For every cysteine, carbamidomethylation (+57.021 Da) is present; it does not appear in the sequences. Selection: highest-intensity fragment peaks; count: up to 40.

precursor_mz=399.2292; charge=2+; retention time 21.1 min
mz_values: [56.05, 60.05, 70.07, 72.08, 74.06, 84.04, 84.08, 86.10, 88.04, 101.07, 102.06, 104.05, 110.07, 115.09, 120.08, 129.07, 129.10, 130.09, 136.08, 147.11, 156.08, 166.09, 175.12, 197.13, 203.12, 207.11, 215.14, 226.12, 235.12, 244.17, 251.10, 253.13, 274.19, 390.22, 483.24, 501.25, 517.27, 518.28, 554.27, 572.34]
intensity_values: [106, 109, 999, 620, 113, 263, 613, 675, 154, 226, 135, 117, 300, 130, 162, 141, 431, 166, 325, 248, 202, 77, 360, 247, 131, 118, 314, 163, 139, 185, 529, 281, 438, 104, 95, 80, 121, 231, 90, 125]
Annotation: none made
Proposed sequence: no peptide assigned
Neutral mass: 796.444 Da

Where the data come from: The sample under study is from Mus musculus. Digested with trypsin. Acquisition: HCD on Q Exactive Plus.